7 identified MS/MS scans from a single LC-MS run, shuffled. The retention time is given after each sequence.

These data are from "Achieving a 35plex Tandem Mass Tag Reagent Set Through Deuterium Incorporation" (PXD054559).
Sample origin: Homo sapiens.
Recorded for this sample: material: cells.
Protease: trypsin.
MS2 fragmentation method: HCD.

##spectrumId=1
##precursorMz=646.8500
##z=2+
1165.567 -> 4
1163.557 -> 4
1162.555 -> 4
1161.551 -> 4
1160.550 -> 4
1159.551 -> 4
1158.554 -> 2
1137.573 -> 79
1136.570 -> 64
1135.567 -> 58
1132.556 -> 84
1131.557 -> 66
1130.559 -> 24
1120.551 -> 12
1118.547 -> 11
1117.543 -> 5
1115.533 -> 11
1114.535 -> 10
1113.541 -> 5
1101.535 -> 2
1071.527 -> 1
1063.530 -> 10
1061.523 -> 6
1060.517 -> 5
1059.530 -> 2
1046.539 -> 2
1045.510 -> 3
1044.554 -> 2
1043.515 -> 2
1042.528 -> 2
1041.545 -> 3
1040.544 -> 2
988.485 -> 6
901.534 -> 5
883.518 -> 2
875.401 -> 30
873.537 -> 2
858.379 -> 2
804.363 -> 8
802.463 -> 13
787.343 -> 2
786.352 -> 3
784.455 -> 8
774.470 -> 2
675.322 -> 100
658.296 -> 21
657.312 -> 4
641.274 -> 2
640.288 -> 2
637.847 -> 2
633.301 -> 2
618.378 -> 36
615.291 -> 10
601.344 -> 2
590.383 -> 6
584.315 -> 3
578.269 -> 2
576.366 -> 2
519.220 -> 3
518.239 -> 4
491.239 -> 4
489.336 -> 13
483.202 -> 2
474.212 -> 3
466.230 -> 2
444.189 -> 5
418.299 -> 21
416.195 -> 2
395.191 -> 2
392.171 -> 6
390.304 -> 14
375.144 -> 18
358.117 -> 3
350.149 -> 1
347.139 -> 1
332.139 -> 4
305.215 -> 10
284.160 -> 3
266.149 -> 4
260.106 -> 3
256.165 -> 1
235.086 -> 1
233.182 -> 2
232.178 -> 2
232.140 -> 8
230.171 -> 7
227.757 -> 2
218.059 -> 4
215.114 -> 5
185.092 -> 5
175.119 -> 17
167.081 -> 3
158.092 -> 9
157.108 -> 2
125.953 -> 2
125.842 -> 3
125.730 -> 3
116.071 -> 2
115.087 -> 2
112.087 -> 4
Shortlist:
1. [TMTpro]-IAEPSVC[Carbamidomethyl]GR, very strong
Fragment ions:
  675.322 y6+
  618.378 b3+
  875.401 y8+
  418.299 b1+
  658.296 y6-NH3+
  375.144 y3-NH3+
  175.119 y1+
  390.304 a1+
  489.336 b2+
  802.463 b5+
  305.215 cleaved tag
  158.092 y1-NH3+
  804.363 y7+
  784.455 b5-H2O+
  232.140 y2+
  392.171 y3+
  590.383 a3+
  901.534 b6+
  215.114 y2-NH3+
  444.189 int. PSVC[Carbamidomethyl]
  491.239 y4+
  657.312 y6-H2O+
  266.149 int. PSV-H2O
  112.087 imm(R-NH3)
  284.160 int. PSV
  474.212 y4-NH3+
  786.352 y7-H2O+
  787.343 y7-NH3+
  637.847 precursor-H2O++
  883.518 b6-H2O+
  858.379 y8-NH3+
  873.537 a6+
  578.269 y5+
  774.470 a5+
  157.108 y1-H2O+
  347.139 int. SVC[Carbamidomethyl]
tR = 23.5 min

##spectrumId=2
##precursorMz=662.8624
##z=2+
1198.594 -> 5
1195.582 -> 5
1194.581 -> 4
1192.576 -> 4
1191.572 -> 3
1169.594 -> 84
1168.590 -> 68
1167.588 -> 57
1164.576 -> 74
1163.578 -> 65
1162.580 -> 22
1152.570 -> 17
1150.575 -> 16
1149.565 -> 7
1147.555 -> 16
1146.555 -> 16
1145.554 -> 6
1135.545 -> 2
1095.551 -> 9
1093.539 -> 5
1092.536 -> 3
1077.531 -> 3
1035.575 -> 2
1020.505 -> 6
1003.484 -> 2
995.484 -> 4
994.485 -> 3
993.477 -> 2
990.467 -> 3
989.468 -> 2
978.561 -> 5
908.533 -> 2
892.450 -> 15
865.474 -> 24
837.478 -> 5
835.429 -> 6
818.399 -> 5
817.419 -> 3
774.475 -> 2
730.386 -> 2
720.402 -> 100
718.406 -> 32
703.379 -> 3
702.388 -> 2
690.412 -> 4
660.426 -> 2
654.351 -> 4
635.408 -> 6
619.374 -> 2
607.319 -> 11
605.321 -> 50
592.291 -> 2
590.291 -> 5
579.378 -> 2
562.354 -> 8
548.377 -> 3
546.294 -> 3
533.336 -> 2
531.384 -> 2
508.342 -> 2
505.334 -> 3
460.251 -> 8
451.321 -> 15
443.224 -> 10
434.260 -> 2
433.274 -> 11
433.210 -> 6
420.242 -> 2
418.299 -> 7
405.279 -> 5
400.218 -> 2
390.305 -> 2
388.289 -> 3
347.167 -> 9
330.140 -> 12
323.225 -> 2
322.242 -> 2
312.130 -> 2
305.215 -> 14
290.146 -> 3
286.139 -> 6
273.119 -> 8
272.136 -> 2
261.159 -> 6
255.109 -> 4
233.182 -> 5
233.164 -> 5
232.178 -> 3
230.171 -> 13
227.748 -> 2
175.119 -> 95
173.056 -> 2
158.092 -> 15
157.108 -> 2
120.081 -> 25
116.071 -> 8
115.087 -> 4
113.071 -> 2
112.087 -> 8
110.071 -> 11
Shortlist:
1. [TMTpro]-QGDIFLGDR, very strong
Fragment ions:
  720.402 y6+
  175.119 y1+
  605.321 b3+
  718.406 b4+
  120.081 imm(F)
  865.474 b5+
  892.450 y8+
  158.092 y1-NH3+
  305.215 cleaved tag
  330.140 y3-NH3+
  607.319 y5+
  433.274 b1+
  443.224 y4-NH3+
  347.167 y3+
  112.087 imm(R-NH3)
  460.251 y4+
  273.119 y2-NH3+
  286.139 int. GDI
  835.429 y7+
  433.210 int. GDIF
  818.399 y7-NH3+
  837.478 a5+
  405.279 a1+
  978.561 b6+
  590.291 y5-NH3+
  654.351 precursor-NH3++
  690.412 a4+
  290.146 y2+
  817.419 y7-H2O+
  703.379 y6-NH3+
  157.108 y1-H2O+
  702.388 y6-H2O+
  1035.575 b7+
  272.136 y2-H2O+
tR = 39.4 min

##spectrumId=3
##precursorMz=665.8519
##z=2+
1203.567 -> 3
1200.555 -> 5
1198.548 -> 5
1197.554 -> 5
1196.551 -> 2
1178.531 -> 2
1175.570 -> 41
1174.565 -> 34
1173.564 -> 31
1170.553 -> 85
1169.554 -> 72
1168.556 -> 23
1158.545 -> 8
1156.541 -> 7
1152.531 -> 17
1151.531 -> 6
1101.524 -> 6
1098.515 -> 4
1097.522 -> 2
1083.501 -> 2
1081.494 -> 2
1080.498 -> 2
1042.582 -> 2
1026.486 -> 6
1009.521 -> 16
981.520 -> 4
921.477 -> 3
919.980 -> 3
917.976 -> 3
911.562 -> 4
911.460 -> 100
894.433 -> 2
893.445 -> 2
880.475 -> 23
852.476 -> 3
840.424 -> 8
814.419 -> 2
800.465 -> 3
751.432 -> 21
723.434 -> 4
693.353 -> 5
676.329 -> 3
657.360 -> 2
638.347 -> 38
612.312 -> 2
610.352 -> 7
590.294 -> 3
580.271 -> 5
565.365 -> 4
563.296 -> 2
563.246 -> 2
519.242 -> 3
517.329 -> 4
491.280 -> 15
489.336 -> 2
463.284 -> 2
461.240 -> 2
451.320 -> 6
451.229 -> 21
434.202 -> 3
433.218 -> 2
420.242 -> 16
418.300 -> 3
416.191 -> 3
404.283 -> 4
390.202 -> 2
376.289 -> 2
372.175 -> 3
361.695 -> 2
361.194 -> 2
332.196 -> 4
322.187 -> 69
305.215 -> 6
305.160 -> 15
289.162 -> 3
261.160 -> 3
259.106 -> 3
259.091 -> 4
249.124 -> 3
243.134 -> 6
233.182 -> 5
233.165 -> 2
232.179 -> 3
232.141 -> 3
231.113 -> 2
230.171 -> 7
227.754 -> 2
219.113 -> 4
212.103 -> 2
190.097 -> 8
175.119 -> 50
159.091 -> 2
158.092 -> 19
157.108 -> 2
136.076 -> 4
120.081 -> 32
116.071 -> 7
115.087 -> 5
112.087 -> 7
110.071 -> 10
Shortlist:
1. [TMTpro]-DAFLEEFR, very strong
Fragment ions:
  911.460 y7+
  322.187 y2+
  175.119 y1+
  638.347 b3+
  120.081 imm(F)
  880.475 b5+
  451.229 y3+
  751.432 b4+
  158.092 y1-NH3+
  1009.521 b6+
  420.242 b1+
  305.160 y2-NH3+
  491.280 b2+
  840.424 y6+
  112.087 imm(R-NH3)
  610.352 a3+
  305.215 cleaved tag
  243.134 int. LE
  693.353 y5+
  580.271 y4+
  219.113 int. AF
  723.434 a4+
  259.091 int. EE
  332.196 int. AFL
  981.520 a6+
  434.202 y3-NH3+
  372.175 int. LEE
  852.476 a5+
  519.242 int. FLEE
  676.329 y5-NH3+
  261.160 int. FL
  563.246 y4-NH3+
  461.240 int. AFLE
  390.202 int. FLE
  463.284 a2+
  894.433 y7-NH3+
  893.445 y7-H2O+
  433.218 y3-H2O+
  157.108 y1-H2O+
  233.165 int. FL-CO
tR = 62.4 min

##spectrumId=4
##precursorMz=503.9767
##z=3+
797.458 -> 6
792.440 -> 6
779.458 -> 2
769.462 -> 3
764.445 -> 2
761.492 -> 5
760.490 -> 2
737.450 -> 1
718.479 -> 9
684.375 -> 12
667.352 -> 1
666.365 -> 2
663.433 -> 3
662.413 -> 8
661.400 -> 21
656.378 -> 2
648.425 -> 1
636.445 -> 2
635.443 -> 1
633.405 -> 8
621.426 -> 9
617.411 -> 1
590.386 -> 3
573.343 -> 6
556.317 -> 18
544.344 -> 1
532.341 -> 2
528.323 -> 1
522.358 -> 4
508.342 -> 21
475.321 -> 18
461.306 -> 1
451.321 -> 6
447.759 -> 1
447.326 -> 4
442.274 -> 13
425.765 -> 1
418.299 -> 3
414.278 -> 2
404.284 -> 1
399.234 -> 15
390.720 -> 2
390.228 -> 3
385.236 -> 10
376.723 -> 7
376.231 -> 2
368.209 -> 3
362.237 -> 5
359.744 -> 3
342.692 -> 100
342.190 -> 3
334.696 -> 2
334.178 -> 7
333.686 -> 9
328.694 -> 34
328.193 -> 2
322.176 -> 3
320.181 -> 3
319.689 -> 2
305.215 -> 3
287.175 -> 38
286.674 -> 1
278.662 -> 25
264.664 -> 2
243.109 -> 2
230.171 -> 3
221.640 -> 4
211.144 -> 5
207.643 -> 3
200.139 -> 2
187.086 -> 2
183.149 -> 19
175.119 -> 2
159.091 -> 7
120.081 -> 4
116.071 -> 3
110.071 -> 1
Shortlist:
1. [TMTpro]-GLWMPLGK[TMTpro], very strong
Fragment ions:
  508.342 y2+
  661.400 b3+
  475.321 b2+
  621.426 y3+
  718.479 y4+
  633.405 a3+
  159.091 imm(W)
  792.440 b4+
  451.321 y1+
  362.237 b1+
  447.326 a2+
  305.215 cleaved tag
  359.744 y4++
  764.445 a4+
tR = 79.7 min

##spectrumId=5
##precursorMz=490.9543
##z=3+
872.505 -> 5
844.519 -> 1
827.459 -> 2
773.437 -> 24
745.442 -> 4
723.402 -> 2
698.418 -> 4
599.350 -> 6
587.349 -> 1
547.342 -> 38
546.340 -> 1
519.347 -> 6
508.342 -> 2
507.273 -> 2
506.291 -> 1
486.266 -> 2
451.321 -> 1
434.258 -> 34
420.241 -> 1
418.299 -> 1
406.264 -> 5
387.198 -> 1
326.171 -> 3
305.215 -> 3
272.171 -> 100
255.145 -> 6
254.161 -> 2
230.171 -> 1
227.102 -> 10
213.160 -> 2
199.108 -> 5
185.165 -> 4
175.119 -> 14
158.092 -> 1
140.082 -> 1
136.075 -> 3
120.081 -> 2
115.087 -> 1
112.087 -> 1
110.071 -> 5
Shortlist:
1. [TMTpro]-EIPEVLVDPR, very strong
Fragment ions:
  272.171 y2+
  547.342 b2+
  434.258 b1+
  773.437 b4+
  175.119 y1+
  227.102 int. PE
  255.145 y2-NH3+
  519.347 a2+
  599.350 y5+
  406.264 a1+
  872.505 b5+
  199.108 int. PE-CO
  185.165 int. VL-CO
  745.442 a4+
  698.418 y6+
  326.171 int. PEV
  305.215 cleaved tag
  486.266 y4+
  213.160 int. VL
  254.161 y2-H2O+
  827.459 y7+
  158.092 y1-NH3+
  387.198 y3+
  112.087 imm(R-NH3)
tR = 62.1 min

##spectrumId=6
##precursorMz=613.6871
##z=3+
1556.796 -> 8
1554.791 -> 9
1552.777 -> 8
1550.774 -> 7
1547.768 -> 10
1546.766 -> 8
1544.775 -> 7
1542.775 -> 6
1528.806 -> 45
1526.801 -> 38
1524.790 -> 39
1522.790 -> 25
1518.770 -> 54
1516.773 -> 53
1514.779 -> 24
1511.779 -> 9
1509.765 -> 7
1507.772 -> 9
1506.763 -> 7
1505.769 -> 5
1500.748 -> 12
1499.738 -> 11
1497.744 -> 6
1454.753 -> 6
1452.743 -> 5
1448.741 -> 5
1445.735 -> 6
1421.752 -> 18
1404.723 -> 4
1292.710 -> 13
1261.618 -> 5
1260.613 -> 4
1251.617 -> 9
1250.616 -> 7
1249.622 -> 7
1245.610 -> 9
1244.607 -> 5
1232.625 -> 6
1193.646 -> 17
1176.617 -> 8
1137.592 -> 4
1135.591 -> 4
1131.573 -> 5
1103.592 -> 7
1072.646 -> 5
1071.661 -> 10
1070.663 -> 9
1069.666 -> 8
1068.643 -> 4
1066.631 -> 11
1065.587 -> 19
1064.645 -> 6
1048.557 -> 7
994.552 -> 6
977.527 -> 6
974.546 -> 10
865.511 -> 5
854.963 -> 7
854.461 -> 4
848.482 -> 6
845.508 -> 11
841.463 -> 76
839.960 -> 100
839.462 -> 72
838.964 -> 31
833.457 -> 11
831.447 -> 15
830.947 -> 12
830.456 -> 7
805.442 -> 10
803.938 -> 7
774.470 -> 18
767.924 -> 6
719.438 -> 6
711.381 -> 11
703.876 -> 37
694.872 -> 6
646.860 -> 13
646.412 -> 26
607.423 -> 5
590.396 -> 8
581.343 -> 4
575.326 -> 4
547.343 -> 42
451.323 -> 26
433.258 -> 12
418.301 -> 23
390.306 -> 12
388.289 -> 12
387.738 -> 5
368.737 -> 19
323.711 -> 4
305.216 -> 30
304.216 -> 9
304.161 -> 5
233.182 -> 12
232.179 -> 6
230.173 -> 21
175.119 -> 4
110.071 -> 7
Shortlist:
1. [TMTpro]-LEVQAEEERK[TMTpro], very strong
Fragment ions:
  547.343 b2+
  305.216 cleaved tag
  451.323 y1+
  646.412 b3+
  418.301 b1+
  368.737 y3++
  1065.587 y6+
  774.470 b4+
  1421.752 y9+
  1193.646 y7+
  1292.710 y8+
  646.860 y8++
  390.306 a1+
  433.258 y4++
  711.381 y9++
  845.508 b5+
  974.546 b6+
  304.216 y2++
  590.396 y2-NH3+
  1176.617 y7-NH3+
  1048.557 y6-NH3+
  1103.592 b7+
  994.552 y5+
  848.482 y4-NH3+
  977.527 y5-NH3+
  1232.625 b8+
  694.872 b9++
  719.438 y3-NH3+
  865.511 y4+
  607.423 y2+
  1404.723 y9-NH3+
tR = 26.4 min

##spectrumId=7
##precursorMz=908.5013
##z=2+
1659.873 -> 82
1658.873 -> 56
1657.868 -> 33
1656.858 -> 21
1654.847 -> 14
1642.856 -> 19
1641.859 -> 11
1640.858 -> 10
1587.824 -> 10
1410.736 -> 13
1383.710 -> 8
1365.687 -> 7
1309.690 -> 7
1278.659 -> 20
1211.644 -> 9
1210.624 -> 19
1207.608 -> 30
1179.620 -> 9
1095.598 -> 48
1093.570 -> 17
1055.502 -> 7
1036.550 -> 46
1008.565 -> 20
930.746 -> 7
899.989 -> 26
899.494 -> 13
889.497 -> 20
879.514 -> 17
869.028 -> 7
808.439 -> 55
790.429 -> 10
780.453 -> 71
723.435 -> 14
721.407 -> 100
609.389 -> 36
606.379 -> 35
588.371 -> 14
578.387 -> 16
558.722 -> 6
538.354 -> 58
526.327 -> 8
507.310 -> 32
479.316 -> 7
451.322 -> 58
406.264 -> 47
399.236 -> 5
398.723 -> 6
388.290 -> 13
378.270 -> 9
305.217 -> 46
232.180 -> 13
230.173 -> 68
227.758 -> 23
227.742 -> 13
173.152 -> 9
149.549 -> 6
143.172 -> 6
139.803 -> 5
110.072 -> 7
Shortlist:
1. [TMTpro]-TTVDSVEGNASK[TMTpro], very strong
Fragment ions:
  721.407 b4+
  780.453 y5+
  451.322 y1+
  538.354 y2+
  808.439 b5+
  1095.598 y8+
  406.264 b1+
  1036.550 b7+
  305.217 cleaved tag
  609.389 y3+
  606.379 b3+
  507.310 b2+
  1207.608 b9+
  899.989 precursor-NH3++
  1278.659 b10+
  1008.565 y7+
  889.497 b6-H2O+
  1210.624 y9+
  1093.570 b8+
  578.387 a3+
  723.435 y4+
  588.371 b3-H2O+
  899.494 precursor-H2O++
  1410.736 y11+
  790.429 b5-H2O+
  378.270 a1+
  1179.620 a9+
  479.316 a2+
  1309.690 y10+
  1365.687 b11+
tR = 23.2 min